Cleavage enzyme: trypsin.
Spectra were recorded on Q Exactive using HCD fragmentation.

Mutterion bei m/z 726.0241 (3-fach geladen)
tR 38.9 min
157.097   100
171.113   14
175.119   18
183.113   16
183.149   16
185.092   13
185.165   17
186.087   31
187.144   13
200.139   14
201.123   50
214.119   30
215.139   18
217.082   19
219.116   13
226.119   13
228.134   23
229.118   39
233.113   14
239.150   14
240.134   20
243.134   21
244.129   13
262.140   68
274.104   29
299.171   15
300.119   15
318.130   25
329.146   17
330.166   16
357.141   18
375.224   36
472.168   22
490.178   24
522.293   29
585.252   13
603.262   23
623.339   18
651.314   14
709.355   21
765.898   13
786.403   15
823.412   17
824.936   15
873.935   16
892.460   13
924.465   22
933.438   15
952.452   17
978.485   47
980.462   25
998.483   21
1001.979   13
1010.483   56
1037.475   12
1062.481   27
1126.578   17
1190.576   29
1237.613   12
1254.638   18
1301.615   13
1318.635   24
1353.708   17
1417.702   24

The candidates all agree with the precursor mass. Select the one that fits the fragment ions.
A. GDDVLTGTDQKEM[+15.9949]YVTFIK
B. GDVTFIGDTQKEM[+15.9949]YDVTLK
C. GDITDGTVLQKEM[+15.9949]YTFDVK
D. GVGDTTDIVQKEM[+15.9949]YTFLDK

GVGDTTDIVQKEM[+15.9949]YTFLDK (D). The b and y ions that match come to 2 for A, 0 for B, 2 for C and 19 for D.

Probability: 0.99
Peaks accounted for:
mz,ion
157.097,b2
262.140,y2
1010.483,y17++
201.123,int DI-CO
978.485,y17-CH4SO++
229.118,int DI
375.224,y3
214.119,b3
274.104,int GDT
522.293,y4
1190.576,y9
1062.481,y8
318.130,int DTT
1318.635,y10
1417.702,y11
228.134,int VQ
924.465,y15++
998.483,y8-CH4SO
709.355,y11++
217.082,int DT
623.339,y5
1254.638,y10-CH4SO
1126.578,y9-CH4SO
329.146,b4
1353.708,y11-CH4SO
823.412,y13++
873.935,y14++
330.166,int TDI
933.438,y7
786.403,y6
300.119,int DTT-H2O
651.314,y10-NH3++
200.139,int VQ-CO
892.460,y15-CH4SO++
765.898,y12++
1001.979,y17-NH3++
1301.615,y10-NH3
244.129,y2-H2O